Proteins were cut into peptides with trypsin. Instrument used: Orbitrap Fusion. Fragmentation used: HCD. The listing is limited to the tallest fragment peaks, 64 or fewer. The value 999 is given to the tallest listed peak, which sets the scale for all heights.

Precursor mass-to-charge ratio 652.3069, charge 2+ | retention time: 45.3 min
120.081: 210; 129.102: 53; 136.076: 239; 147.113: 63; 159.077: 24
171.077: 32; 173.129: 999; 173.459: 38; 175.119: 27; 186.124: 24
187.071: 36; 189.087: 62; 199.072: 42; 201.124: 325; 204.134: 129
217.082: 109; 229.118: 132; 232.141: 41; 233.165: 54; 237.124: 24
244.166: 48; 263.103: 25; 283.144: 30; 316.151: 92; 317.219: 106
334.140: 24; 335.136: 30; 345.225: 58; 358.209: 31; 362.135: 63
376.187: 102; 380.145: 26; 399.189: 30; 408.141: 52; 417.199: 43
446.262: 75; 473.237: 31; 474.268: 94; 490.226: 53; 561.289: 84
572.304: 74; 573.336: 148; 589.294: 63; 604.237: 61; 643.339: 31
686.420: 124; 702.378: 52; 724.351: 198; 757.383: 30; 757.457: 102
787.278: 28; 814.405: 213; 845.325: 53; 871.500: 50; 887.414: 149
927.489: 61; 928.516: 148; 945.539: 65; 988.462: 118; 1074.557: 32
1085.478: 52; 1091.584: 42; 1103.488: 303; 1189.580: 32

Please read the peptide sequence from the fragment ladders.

Precursor (2+) at m/z 652.3069: neutral mass 1302.599 Da.

y-ion ladder, read starting at the C-terminus, from H2O plus a proton (19.018):
y1 147.113: +128.095 = K
y2 204.134: +57.021 = G
y3 317.219: +113.085 = L/I
y4 446.262: +129.043 = E
y5 561.289: +115.027 = D
y6 724.351: +163.062 = Y
y7 887.414: +163.063 = Y
y8 988.462: +101.048 = T
y9 1103.488: +115.026 = D
Last y ion to MH+: 200.12 = a gap consistent with L/I + S, or T + V

Take a proton (1.007) as the start and read the b series from the N-terminus:
b2 201.124: +200.117 = a gap consistent with L/I + S, or T + V
b3 316.151: +115.027 = D
b4 417.199: +101.048 = T

Sequence with mass gaps: [gap 200.117]DTYYDELGK. L stands for leucine or isoleucine, which have the same mass.

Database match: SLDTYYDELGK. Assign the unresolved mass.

Gap 200.117 -> SL (200.116)
The peptide's calculated mass is 1302.598 Da.

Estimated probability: 99%
Assignments:
mz,ion
173.129,a2
201.124,b2
1103.488,y9
136.076,immonium Y
724.351,y6
887.414,y7
229.118,internal LD
204.134,y2
988.462,y8
217.082,internal DT
317.219,y3
316.151,b3
561.289,y5
446.262,y4
147.113,y1
362.135,internal DTY-H2O
189.087,internal DT-CO
129.102,y1-H2O
408.141,internal YDE
1085.478,y9-H2O
417.199,b4
199.072,internal DT-H2O
399.189,b4-H2O
380.145,internal DTY
186.124,y2-H2O